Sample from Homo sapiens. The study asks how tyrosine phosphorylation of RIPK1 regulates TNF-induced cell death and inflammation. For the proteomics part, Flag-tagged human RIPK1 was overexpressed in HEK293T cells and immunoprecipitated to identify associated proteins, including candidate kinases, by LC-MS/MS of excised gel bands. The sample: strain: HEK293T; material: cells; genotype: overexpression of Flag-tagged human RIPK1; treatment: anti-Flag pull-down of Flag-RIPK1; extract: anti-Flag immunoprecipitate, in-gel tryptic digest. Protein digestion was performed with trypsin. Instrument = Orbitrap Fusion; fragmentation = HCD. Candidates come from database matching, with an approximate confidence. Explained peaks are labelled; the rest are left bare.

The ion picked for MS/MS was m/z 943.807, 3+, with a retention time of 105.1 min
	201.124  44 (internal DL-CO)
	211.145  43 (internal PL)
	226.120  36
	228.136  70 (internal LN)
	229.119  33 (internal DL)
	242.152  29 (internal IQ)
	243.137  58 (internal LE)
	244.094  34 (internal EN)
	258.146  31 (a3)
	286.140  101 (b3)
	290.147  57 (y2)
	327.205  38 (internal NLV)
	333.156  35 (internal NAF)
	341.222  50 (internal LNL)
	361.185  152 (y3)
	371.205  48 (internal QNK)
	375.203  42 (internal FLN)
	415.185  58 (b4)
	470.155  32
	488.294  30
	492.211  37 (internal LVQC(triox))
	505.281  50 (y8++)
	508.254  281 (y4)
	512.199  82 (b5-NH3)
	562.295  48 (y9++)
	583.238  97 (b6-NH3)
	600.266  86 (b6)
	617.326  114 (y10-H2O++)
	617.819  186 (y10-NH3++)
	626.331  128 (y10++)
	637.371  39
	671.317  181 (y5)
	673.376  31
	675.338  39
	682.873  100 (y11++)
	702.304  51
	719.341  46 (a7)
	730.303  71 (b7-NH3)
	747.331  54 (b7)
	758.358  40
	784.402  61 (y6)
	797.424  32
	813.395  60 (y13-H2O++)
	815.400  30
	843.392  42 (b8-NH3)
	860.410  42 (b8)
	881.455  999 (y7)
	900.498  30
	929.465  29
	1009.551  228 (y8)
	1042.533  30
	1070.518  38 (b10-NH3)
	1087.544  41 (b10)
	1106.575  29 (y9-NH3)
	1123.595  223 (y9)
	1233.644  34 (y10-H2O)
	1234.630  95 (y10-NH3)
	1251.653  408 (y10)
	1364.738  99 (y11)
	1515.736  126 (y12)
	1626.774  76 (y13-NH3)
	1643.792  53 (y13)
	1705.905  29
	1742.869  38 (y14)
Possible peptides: {"GDLENAFLNLVQC(triox)IQNKPLYFADR": "good"}
Mods: trioxidation on C13
Theoretical neutral mass: 2828.3803 Da
Backbone bonds with an ion: 18 of 23
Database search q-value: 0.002
Taxon: Homo sapiens
Neutral mass: 2828.399 Da